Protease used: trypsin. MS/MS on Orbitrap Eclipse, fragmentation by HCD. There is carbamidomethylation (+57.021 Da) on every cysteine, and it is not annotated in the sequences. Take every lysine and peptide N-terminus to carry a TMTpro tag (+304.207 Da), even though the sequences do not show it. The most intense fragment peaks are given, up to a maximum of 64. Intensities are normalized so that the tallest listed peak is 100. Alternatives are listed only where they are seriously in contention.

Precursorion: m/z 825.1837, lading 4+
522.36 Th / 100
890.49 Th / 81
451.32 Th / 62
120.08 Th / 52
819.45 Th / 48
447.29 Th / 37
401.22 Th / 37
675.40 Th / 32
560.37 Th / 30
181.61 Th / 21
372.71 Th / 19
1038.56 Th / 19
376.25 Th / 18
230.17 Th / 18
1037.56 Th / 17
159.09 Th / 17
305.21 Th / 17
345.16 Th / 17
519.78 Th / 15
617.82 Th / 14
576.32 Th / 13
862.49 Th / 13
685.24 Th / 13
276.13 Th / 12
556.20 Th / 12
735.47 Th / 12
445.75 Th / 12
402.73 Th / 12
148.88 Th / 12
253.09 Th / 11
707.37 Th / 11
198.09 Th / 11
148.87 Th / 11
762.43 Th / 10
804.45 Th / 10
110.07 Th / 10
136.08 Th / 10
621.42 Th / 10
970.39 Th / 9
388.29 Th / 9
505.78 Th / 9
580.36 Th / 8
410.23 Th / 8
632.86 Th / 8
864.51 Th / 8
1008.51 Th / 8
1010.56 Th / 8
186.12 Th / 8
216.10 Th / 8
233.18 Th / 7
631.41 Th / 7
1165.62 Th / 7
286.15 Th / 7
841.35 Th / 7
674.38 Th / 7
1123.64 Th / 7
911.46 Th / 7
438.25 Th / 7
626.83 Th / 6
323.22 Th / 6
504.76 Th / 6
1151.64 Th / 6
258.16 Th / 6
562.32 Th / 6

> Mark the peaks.
y1 +K (451.32), y2 +A (522.36), y3 +V (621.42), y4 +N (735.47), y5 +E (864.51), b1 +A (376.25), b2 +A (447.29), b3 +L (560.37), b4 +D (675.40), b5 +S (762.43), b6 +G (819.45), b7 +A (890.49), b8 +F (1037.56), b9 +Q (1165.62), a7 (862.49), QS-18 internal (198.09), QS internal (216.10), DH internal (253.09), VW-28 internal (258.16), FQ internal (276.13), VW internal (286.15), imm H (110.07), imm F (120.08), imm W (159.09), whole tag (305.21), b8 isotope (1038.56)

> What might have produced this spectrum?
AALDSGAFQSVWVSTDHDEIENVAK [0.90]

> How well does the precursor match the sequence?
Calculated m/z 825.1775 implies an error of +7.5 ppm.

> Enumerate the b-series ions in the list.
b1, b2, b3, b4, b5, b6, b7, b8 and b9.

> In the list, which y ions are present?
y1, y2, y3, y4 and y5.